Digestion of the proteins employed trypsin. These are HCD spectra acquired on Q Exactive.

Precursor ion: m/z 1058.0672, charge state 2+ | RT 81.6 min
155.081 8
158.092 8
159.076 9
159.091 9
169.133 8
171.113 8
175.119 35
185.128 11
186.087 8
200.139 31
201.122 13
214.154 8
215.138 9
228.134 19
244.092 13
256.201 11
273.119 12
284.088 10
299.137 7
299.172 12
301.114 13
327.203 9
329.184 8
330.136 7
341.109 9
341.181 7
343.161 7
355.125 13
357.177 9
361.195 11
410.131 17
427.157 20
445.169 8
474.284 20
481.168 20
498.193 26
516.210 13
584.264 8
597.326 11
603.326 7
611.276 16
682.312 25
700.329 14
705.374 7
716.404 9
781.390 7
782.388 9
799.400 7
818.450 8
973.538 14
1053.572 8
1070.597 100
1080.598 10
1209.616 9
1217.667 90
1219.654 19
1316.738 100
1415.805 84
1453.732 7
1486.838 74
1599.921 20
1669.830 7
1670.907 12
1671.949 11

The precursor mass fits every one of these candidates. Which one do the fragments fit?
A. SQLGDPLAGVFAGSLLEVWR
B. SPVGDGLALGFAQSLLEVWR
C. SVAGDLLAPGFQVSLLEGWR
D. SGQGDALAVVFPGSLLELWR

D

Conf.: 0.99
Assignments: [(175.119, "y1"), (361.195, "y2"), (474.284, "y3"), (603.326, "y4"), (716.404, "y5"), (973.538, "y8"), (1070.597, "y9"), (1217.667, "y10"), (1316.738, "y11"), (1415.805, "y12"), (1486.838, "y13"), (1599.921, "y14"), (273.119, "b3"), (330.136, "b4"), (445.169, "b5"), (516.210, "b6"), (700.329, "b8"), (799.400, "b9"), (158.092, "y1-17"), (1053.572, "y9-17"), (427.157, "b5-18"), (498.193, "b6-18"), (611.276, "b7-18"), (682.312, "b8-18"), (781.390, "b9-18"), (155.081, "PG internal"), (171.113, "AV internal"), (185.128, "AL internal"), (186.087, "GQ internal"), (201.122, "SL internal"), (244.092, "GDA internal"), (301.114, "QGD internal"), (357.177, "GDAL internal"), (597.326, "PGSLLE internal"), (159.091, "W immonium")]